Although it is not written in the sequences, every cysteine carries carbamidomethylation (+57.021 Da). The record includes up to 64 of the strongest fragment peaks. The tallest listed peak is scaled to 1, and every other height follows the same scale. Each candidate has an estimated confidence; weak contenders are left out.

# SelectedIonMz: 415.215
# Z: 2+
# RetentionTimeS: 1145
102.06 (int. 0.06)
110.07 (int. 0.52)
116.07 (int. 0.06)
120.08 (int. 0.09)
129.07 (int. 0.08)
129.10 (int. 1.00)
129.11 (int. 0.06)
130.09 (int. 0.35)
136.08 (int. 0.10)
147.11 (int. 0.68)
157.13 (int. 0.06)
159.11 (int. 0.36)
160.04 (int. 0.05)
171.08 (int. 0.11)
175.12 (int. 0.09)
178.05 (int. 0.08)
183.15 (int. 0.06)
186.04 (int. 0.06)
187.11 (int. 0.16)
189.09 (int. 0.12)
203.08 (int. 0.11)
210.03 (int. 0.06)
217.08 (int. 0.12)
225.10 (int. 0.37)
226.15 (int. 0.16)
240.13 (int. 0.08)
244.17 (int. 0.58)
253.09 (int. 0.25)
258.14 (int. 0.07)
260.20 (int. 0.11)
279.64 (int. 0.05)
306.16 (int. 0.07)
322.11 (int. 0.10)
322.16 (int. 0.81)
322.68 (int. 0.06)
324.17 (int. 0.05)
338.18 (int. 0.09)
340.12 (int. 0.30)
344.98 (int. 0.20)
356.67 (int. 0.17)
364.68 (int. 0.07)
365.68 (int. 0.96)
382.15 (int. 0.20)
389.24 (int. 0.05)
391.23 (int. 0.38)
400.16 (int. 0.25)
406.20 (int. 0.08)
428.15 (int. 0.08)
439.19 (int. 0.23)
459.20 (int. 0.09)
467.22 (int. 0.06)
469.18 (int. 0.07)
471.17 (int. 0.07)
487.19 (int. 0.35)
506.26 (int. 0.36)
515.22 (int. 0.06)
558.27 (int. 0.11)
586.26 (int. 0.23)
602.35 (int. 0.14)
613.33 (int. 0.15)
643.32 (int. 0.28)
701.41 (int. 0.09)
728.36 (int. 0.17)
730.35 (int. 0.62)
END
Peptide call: VSHDFPK
Match probability: 99%
Lower-ranked matches: -
Chemical formula: C38H56N10O11
Monoisotopic mass: 828.4130 Da
Intensity explained: 75%
Backbone bonds with an ion: 6 of 6
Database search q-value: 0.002
Measured neutral mass: 828.415 Da
Annotated peaks:
immonium H: 110.07
immonium F: 120.08
y1-H2O: 129.10
y1-NH3: 130.09
y1: 147.11
a2: 159.11
b2: 187.11
int(SH): 225.10
y2-H2O: 226.15
y2: 244.17
int(HD): 253.09
b3-H2O: 306.16
int(SHD-H2O): 322.11
y5^2+: 322.16
b3: 324.17
int(SHD): 340.12
y6-H2O^2+: 356.67
y6^2+: 365.68
y3: 391.23
int(HDF): 400.16
precursor-H2O^2+: 406.20
b4: 439.19
int(SHDF): 487.19
y4: 506.26
a5: 558.27
b5: 586.26
y5: 643.32
y6: 730.35

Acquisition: Species sampled: Sus scrofa domesticus. Experimental condition: material: cerebellar synaptosome AMPA receptor complexes; treatment: GluA4 nanobody (Nb74) pull-down. Digested with trypsin. These are HCD spectra acquired on Q Exactive Plus.